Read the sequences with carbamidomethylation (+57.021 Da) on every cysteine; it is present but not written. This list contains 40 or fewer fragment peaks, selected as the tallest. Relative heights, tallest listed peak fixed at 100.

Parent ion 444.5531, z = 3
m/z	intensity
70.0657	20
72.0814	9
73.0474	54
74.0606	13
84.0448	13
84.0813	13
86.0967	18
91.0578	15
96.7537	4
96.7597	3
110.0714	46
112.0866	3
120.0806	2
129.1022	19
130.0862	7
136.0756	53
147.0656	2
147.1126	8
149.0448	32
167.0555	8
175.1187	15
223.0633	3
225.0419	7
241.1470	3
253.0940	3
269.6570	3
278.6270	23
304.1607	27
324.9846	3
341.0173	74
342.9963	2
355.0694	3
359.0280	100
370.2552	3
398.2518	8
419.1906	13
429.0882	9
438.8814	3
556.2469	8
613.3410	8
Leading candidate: RGALTGGYHDER, probability 99%
Formula: C55H86N20O19 | Matched intensity: 39% | From protein: Structural maintenance of chromosomes protein 3 (TRIADDRAFT_64300, B3S903) | Precursor neutral mass: 1330.637 Da
Peak identities:
  136.0756 Imm-Y
  110.0714 Imm-H
  304.1607 y_2+
  278.6270 y_4++
  86.0967 Imm-L/I
  175.1187 y_1+
  84.0448 Imm-E-H2O
  419.1906 y_3+
  74.0606 Imm-T
  613.3410 b_7+
  556.2469 y_4+
  398.2518 b_4+
  269.6570 b_6-H2O++
  438.8814 p-NH3+++
  241.1470 b_5-H2O++
  370.2552 a_4+
  112.0866 Imm-R-NH3

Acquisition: The biological source of the sample is Trichoplax sp. H2. Experimental condition: material: whole animals. Protease used: trypsin. Instrument: Q Exactive (fragmentation by HCD).